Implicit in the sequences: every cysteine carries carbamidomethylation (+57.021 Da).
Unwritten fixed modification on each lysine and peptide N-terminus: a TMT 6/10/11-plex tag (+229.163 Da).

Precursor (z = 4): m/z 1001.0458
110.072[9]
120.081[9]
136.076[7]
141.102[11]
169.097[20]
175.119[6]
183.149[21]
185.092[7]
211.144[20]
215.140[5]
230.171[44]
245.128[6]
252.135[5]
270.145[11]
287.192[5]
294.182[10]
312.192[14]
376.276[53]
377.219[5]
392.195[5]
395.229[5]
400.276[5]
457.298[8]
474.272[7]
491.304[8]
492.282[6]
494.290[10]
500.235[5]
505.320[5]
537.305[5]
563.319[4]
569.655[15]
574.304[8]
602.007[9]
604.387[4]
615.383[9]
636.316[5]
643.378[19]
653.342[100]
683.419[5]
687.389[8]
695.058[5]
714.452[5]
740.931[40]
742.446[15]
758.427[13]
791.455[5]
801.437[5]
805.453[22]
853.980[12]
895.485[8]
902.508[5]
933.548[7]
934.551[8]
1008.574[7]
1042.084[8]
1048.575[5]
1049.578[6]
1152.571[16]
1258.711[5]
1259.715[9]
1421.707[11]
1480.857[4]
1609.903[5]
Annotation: 175.12 y1, 653.34 y5, 1152.57 y10, 1421.71 y13, 574.30 b3, 687.39 b4, 758.43 b5, 895.49 b6, 1008.57 b7, 683.42 b8²⁺, 1480.86 b9, 740.93 b9²⁺, 494.29 b9³⁺, 1609.90 b10, 805.45 b10²⁺, 537.31 b10³⁺, 853.98 b11²⁺, 569.66 b11³⁺, 902.51 b12²⁺, 602.01 b12³⁺, 392.20 y3-NH3, 636.32 y5-NH3, 1042.08 b15-H2O²⁺, 141.10 int PA-CO, 169.10 int PA, 183.15 int PL-CO, 185.09 int SP, 211.14 int PL, 215.14 int LT, 245.13 int PF, 252.14 int TPA-H2O, 270.15 int TPA, 294.18 int PLT-H2O, 312.19 int PLT, 395.23 int PPLS, 492.28 int PPPLS, 500.24 int PSSLD, 563.32 int PPLSPA, 110.07 imm(H), 120.08 imm(F), 230.17 tag ion
Sequences that fit:
- ESQLAHIKDEPPPLSPAPLTPATPSSLDPFFSR (0.90)
Precursor mass error: +4.7 ppm
Matched intensity: 72%
Backbone bonds with an ion: 14 of 32
Precursor neutral mass: 4000.154 Da
Stretches of unproven order: E1-Q3, P13-T20, P21-T23, P24-D28, P29-S32

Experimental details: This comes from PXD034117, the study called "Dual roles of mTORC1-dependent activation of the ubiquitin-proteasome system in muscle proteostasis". The sample material stems from Mus musculus. Sample conditions: material: skeletal muscle. The protease here was trypsin. Instrument: Q Exactive HF.